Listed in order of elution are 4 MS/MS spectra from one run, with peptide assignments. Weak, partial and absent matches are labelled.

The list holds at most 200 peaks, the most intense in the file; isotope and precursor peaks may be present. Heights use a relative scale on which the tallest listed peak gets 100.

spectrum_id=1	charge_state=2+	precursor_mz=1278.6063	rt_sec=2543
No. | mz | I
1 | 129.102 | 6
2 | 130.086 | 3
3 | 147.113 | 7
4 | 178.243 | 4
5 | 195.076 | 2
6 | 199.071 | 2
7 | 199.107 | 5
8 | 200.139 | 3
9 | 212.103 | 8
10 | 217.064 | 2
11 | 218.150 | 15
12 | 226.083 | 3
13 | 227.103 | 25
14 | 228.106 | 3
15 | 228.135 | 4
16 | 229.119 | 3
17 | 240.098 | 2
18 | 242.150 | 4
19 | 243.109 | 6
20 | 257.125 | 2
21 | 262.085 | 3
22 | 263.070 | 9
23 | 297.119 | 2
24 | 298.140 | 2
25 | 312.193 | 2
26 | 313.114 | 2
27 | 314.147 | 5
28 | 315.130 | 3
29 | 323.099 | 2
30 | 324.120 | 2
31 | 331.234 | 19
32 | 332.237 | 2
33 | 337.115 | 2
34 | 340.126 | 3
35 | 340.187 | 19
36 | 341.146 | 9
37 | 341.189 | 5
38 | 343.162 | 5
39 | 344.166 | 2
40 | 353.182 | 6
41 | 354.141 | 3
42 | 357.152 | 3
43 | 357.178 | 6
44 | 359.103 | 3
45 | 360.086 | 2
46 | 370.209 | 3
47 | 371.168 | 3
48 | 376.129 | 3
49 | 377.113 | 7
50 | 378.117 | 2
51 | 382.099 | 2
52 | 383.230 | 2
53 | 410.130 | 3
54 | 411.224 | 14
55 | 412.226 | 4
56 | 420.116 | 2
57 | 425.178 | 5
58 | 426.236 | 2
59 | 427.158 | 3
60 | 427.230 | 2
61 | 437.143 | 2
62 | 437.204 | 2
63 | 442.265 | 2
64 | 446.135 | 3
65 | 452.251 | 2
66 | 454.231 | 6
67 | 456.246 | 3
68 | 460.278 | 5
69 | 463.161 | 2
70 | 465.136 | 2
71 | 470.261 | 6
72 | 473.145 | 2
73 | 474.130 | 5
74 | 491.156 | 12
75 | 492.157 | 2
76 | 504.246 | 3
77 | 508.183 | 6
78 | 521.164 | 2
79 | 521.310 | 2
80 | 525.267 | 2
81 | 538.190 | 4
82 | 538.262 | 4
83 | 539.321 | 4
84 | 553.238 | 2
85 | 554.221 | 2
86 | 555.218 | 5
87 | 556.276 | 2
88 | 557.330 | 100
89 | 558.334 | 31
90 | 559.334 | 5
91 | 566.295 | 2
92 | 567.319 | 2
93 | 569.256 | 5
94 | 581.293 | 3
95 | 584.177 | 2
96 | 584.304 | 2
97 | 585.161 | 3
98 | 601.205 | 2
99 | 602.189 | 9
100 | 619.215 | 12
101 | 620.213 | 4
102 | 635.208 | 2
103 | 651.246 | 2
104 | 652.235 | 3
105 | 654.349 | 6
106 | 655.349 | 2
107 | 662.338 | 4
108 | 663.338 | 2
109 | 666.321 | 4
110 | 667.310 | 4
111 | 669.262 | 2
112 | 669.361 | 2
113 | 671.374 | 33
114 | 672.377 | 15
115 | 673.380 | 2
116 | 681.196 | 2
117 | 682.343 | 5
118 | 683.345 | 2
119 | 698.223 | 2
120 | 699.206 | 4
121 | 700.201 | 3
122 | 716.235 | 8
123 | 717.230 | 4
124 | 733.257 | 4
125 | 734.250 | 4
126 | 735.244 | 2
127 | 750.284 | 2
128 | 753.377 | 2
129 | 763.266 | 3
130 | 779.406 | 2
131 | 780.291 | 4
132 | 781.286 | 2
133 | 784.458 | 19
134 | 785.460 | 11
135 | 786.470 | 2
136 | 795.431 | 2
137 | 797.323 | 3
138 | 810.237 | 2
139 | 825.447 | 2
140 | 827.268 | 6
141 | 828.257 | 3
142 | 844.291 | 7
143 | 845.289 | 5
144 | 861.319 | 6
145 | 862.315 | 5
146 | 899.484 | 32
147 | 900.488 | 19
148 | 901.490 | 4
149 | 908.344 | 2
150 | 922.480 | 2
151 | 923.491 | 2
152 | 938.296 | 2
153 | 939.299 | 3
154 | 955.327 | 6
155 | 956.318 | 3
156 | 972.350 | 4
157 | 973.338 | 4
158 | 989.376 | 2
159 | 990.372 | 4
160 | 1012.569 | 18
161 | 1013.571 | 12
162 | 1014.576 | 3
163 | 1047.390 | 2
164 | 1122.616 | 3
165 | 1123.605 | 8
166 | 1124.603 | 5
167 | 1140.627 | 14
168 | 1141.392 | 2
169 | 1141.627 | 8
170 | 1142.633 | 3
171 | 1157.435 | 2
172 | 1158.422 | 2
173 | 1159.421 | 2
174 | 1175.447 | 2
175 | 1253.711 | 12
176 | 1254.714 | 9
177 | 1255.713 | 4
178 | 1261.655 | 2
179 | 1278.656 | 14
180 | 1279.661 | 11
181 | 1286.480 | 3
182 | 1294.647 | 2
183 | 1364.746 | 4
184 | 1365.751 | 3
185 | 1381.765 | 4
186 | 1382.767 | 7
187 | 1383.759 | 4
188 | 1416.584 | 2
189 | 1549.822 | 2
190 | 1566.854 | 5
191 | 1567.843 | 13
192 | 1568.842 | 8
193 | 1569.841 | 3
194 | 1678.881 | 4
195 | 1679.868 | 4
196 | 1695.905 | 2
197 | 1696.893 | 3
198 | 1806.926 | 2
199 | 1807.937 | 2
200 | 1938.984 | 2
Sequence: M(ox)DNNQNQQ(deam)GQQLQIDLNPEIAK (moderate); alternatively M(ox)DNNQNQQGQ(deam)QLQIDLNPEIAK (very weak)
Too few site-determining ions to place the modification firmly.
Annotated peaks under the best match: 129.102 = y1-H2O, 130.086 = y1-NH3, 147.113 = y1, 199.071 = b2-CH4SO, 199.107 = internal-PE-CO, 200.139 = y2-H2O, 212.103 = internal-NP, 218.150 = y2, 227.103 = internal-PE, 228.106 = internal-PE M+1, 228.135 = internal-LN, 229.119 = internal-ID, 242.150 = internal-QL, 243.109 = internal-NQ, 257.125 = internal-QQ, 263.070 = b2, 313.114 = b3-CH4SO, 314.147 = internal-GQQ, 315.130 = internal-QQ(deam)G, 331.234 = y3, 332.237 = y3 M+1, 340.187 = internal-PEI, 341.146 = internal-NPE, 341.189 = internal-PEI M+1, 343.162 = internal-DLN, 344.166 = internal-DLN M+1, 357.152 = internal-NNQ, 357.178 = internal-QID, 359.103 = b3-H2O, 360.086 = b3-NH3, 370.209 = internal-QQL, 371.168 = internal-QNQ, 377.113 = b3, 378.117 = b3 M+1, 411.224 = internal-PEIA, 412.226 = internal-PEIA M+1, 427.158 = b4-CH4SO, 427.230 = internal-GQQL, 442.265 = y4-H2O, 454.231 = internal-LNPE, 456.246 = internal-IDLN, 460.278 = y4, 463.161 = a4, 470.261 = internal-LQID, 473.145 = b4-H2O, 474.130 = b4-NH3, 491.156 = b4, 492.157 = b4 M+1, 539.321 = y5-H2O, 555.218 = b5-CH4SO, 557.330 = y5, 558.334 = y5 M+1, 559.334 = y5 M+2, 601.205 = b5-H2O, 602.189 = b5-NH3, 619.215 = b5, 620.213 = b5 M+1, 654.349 = y6-NH3, 655.349 = y6-NH3 M+1, 669.262 = b6-CH4SO, 671.374 = y6, 672.377 = y6 M+1, 673.380 = y6 M+2, 716.235 = b6-NH3, 733.257 = b6, 784.458 = y7, 785.460 = y7 M+1, 786.470 = y7 M+2, 797.323 = b7-CH4SO, 844.291 = b7-NH3, 845.289 = b7-NH3 M+1, 861.319 = b7, 862.315 = b7 M+1, 899.484 = y8, 900.488 = y8 M+1, 901.490 = y8 M+2, 972.350 = b8-H2O, 973.338 = b8-NH3, 1012.569 = y9, 1013.571 = y9 M+1, 1014.576 = y9 M+2, 1047.390 = b9, 1122.616 = y10-H2O, 1123.605 = y10-NH3, 1124.603 = y10-NH3 M+1, 1140.627 = y10, 1141.627 = y10 M+1, 1142.633 = y10 M+2, 1157.435 = b10-H2O, 1158.422 = b10-NH3, 1159.421 = b10-NH3 M+1, 1175.447 = b10, 1253.711 = y11, 1254.714 = y11 M+1, 1255.713 = y11 M+2, 1286.480 = b11-NH3, 1364.746 = y12-NH3, 1365.751 = y12-NH3 M+1, 1381.765 = y12, 1382.767 = y12 M+1, 1383.759 = y12 M+2, 1416.584 = b12, 1549.822 = y14-NH3, 1566.854 = y14, 1678.881 = y15-NH3, 1695.905 = y15, 1806.926 = y16-NH3, 1807.937 = y16-NH3 M+1

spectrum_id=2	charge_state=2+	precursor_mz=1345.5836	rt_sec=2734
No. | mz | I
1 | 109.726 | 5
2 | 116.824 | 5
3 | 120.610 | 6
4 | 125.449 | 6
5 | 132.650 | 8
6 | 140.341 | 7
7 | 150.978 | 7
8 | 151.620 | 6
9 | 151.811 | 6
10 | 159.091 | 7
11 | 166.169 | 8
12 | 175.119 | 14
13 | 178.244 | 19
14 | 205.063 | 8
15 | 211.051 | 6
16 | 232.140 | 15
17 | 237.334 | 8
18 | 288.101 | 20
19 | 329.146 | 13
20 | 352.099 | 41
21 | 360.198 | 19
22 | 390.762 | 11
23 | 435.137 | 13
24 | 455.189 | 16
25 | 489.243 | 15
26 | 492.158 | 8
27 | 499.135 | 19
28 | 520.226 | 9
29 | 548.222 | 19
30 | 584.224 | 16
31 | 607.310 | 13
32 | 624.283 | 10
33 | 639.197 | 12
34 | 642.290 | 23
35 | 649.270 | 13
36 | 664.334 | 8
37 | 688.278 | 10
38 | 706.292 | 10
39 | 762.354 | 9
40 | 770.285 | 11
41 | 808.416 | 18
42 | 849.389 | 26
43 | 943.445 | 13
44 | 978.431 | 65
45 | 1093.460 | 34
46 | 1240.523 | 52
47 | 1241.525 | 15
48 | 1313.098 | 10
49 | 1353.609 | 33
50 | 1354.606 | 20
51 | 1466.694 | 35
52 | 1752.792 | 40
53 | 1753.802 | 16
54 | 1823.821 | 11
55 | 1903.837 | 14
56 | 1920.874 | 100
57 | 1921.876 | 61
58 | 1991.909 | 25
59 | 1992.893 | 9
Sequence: M(diox)GMM(ox)LSAPAGNDILFDESLC(cam)EQGR (weak); alternatively MGM(diox)M(ox)LSAPAGNDILFDESLC(cam)EQGR (very weak)
Too few site-determining ions to place the modification firmly.
From protein: Valine--tRNA ligase (valS, A0A2A6EC74); Species: Prevotella intermedia
Annotated peaks under the best match: 175.119 = y1, 232.140 = y2, 352.099 = b3, 360.198 = y3, 435.137 = b4-CH4SO, 455.189 = internal-PAGND, 489.243 = y4, 499.135 = b4, 548.222 = b5-CH4SO, 649.270 = y5, 706.292 = b7-CH4SO, 762.354 = y6, 770.285 = b7, 849.389 = y7, 978.431 = y8, 1093.460 = y9, 1240.523 = y10, 1241.525 = y10 M+1, 1353.609 = y11, 1354.606 = y11 M+1, 1466.694 = y12, 1752.792 = y15, 1753.802 = y15 M+1, 1823.821 = y16, 1903.837 = y17-NH3, 1920.874 = y17, 1921.876 = y17 M+1, 1991.909 = y18

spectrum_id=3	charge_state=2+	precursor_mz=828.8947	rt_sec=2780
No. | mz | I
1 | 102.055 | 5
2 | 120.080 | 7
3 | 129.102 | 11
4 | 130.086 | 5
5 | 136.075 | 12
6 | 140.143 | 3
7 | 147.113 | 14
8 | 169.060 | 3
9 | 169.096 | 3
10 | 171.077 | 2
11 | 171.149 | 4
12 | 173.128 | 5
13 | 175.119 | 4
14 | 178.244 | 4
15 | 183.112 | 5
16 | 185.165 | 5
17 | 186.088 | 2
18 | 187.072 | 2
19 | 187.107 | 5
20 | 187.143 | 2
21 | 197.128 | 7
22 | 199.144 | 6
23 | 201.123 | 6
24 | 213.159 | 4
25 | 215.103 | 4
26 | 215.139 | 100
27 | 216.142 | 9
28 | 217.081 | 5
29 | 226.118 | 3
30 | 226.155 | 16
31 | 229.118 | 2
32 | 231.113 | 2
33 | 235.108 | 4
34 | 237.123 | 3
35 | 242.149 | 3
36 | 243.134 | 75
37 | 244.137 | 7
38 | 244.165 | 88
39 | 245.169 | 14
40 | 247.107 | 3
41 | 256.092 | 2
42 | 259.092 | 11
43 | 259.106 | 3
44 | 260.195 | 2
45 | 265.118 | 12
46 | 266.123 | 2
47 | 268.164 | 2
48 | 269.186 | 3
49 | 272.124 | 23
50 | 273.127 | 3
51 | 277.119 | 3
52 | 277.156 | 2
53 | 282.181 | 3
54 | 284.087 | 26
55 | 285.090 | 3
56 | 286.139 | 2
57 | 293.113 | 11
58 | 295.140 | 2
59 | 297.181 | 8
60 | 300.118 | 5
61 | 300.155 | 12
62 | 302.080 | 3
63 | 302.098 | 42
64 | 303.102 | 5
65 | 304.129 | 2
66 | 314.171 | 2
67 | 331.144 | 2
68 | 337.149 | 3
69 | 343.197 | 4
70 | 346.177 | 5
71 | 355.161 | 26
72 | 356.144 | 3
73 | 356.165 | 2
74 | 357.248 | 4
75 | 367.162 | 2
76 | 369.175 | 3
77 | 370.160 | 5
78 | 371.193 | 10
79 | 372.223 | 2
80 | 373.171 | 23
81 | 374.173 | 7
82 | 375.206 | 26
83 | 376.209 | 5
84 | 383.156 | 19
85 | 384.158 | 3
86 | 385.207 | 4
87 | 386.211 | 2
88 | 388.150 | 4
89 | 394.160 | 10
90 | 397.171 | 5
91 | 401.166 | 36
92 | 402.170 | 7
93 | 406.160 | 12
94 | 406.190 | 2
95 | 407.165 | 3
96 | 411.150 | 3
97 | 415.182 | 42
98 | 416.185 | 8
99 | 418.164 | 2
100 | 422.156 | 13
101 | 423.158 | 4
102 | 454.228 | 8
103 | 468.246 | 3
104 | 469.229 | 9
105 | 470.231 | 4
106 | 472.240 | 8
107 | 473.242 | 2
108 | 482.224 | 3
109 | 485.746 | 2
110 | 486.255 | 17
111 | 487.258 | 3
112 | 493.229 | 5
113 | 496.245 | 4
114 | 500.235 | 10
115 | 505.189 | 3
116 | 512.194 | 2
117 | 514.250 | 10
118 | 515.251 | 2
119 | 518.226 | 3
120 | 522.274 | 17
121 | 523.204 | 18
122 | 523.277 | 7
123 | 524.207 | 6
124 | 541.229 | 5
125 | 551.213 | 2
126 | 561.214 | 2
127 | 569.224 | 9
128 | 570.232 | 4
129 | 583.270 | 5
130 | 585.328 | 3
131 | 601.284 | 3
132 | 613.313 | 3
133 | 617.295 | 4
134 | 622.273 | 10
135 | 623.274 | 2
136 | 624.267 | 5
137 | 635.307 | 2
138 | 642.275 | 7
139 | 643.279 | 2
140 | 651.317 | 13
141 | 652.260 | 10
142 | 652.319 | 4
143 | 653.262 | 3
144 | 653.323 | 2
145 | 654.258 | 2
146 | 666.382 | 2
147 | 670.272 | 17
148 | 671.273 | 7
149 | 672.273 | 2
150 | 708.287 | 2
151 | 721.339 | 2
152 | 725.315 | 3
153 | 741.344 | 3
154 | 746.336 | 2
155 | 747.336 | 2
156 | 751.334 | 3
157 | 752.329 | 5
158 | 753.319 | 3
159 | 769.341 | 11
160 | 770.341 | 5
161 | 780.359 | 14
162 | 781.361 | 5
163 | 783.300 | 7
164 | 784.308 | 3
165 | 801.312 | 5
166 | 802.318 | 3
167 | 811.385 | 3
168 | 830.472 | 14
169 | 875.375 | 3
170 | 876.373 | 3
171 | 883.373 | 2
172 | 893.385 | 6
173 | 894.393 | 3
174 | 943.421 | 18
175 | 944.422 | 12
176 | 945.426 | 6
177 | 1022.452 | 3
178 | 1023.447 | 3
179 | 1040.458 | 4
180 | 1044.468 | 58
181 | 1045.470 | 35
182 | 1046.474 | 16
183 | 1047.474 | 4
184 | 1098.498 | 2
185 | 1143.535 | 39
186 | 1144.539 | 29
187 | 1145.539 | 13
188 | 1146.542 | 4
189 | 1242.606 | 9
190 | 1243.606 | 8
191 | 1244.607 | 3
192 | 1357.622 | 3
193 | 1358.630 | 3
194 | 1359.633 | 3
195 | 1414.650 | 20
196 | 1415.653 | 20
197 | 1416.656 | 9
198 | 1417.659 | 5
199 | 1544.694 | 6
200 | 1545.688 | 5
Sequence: IEGDVVTYEEFMPK (very strong)
Matched intensity: 71%; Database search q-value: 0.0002; Specificity: one end was not made by the enzyme
Annotated peaks: 102.055 = immonium E, 120.080 = immonium F, 129.102 = y1-H2O, 130.086 = y1-NH3, 136.075 = immonium Y, 147.113 = y1, 169.060 = internal-EG-H2O, 171.149 = internal-VV-CO, 173.128 = internal-VT-CO, 183.112 = internal-VT-H2O, 187.072 = internal-EG, 187.107 = internal-DV-CO, 199.144 = internal-VV, 201.123 = internal-VT, 215.103 = internal-DV, 215.139 = a2, 216.142 = a2 M+1, 226.155 = y2-H2O, 237.123 = internal-TY-CO, 243.134 = b2, 244.137 = b2 M+1, 244.165 = y2, 245.169 = y2 M+1, 247.107 = internal-TY-H2O, 259.092 = internal-EE, 259.106 = internal-EF-H2O, 265.118 = internal-TY, 266.123 = internal-TY M+1, 272.124 = internal-GDV, 273.127 = internal-GDV M+1, 277.119 = internal-EF, 284.087 = internal-EGD-H2O, 285.090 = internal-EGD-H2O M+1, 293.113 = internal-YE, 300.155 = b3, 302.098 = internal-EGD, 303.102 = internal-EGD M+1, 314.171 = internal-DVV, 371.193 = internal-GDVV, 375.206 = y3, 376.209 = y3 M+1, 388.150 = internal-EEF-H2O, 394.160 = internal-TYE, 397.171 = b4-H2O, 401.166 = internal-EGDV, 402.170 = internal-EGDV M+1, 406.160 = internal-EEF, 407.165 = internal-EEF M+1, 415.182 = b4, 416.185 = b4 M+1, 422.156 = internal-YEE, 423.158 = internal-YEE M+1, 486.255 = a5, 487.258 = a5 M+1, 493.229 = internal-VTYE, 496.245 = b5-H2O, 514.250 = b5, 515.251 = b5 M+1, 522.274 = y4, 523.204 = internal-TYEE, 523.277 = y4 M+1, 524.207 = internal-TYEE M+1, 569.224 = internal-YEEF, 570.232 = internal-YEEF M+1, 585.328 = a6, 613.313 = b6, 651.317 = y5, 652.319 = y5 M+1, 653.323 = y5 M+2, 780.359 = y6, 781.361 = y6 M+1, 943.421 = y7, 944.422 = y7 M+1, 945.426 = y7 M+2, 1044.468 = y8, 1045.470 = y8 M+1, 1046.474 = y8 M+2, 1047.474 = y8 M+3, 1143.535 = y9, 1144.539 = y9 M+1, 1145.539 = y9 M+2, 1146.542 = y9 M+3, 1242.606 = y10, 1243.606 = y10 M+1, 1244.607 = y10 M+2, 1357.622 = y11, 1358.630 = y11 M+1, 1359.633 = y11 M+2, 1414.650 = y12, 1415.653 = y12 M+1, 1416.656 = y12 M+2, 1417.659 = y12 M+3

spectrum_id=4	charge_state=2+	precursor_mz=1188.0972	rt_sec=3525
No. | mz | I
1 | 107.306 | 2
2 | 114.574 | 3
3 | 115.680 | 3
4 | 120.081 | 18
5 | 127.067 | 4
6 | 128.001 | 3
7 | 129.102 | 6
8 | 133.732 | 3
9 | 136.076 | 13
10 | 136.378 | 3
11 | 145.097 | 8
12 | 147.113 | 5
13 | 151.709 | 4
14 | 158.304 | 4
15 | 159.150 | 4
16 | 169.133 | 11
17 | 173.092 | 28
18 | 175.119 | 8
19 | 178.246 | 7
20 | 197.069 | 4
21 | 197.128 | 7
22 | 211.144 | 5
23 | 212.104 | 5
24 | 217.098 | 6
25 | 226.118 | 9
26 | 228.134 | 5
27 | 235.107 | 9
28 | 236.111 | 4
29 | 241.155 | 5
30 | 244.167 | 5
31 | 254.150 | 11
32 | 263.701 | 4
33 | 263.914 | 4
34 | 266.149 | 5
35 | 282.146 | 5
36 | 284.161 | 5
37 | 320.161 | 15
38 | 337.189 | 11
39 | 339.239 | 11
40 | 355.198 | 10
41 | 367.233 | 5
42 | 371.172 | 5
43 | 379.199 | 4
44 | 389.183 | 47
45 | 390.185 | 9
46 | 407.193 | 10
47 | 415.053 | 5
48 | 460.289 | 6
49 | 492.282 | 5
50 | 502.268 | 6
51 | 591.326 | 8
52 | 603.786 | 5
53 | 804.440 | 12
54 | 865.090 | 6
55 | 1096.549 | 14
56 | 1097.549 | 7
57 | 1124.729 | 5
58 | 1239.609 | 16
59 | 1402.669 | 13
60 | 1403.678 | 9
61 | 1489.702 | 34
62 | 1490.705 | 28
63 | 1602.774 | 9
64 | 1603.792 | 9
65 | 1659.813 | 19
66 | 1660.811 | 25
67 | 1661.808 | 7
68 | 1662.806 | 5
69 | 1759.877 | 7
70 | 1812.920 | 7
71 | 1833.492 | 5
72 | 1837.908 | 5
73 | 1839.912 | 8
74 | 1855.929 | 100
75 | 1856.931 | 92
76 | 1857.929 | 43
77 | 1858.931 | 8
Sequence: TAFSIPVGISYE(me)YENVMLTAR (strong)
Matched intensity: 77%; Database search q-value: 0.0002; From protein: PorT family protein (CUB97_08035, A0A2D3M5N9); Species: Prevotella intermedia
Annotated peaks: 120.081 = immonium F, 136.076 = immonium Y, 145.097 = a2, 169.133 = internal-PV-CO, 173.092 = b2, 175.119 = y1, 197.128 = internal-PV, 211.144 = internal-IP, 217.098 = internal-FS-H2O, 235.107 = internal-FS, 254.150 = internal-PVG, 320.161 = b3, 367.233 = internal-IPVG, 379.199 = a4, 389.183 = b4-H2O, 390.185 = b4-H2O M+1, 407.193 = b4, 460.289 = y4, 502.268 = b5-H2O, 591.326 = y5, 804.440 = y7, 1096.549 = y9, 1097.549 = y9 M+1, 1239.609 = y10, 1402.669 = y11, 1403.678 = y11 M+1, 1489.702 = y12, 1490.705 = y12 M+1, 1602.774 = y13, 1659.813 = y14, 1660.811 = y14 M+1, 1661.808 = y14 M+2, 1662.806 = y14 M+3, 1837.908 = y16-H2O, 1855.929 = y16, 1856.931 = y16 M+1, 1857.929 = y16 M+2, 1858.931 = y16 M+3

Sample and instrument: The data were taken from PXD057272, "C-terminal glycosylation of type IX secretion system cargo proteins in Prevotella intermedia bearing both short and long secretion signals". Species of origin: Prevotella intermedia ATCC 25611 = DSM 20706. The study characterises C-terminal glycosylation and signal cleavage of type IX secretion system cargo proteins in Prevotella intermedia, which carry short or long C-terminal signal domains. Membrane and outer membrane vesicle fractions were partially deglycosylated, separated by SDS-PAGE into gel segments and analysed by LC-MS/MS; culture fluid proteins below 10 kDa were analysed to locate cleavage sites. Experimental condition: strain: ATCC 25611; medium: brain-heart infusion and tryptic soy broth with hemin, vitamin K and cysteine; time: 24 h growth. For digestion, trypsin was used. Source instrument: Orbitrap Fusion Lumos.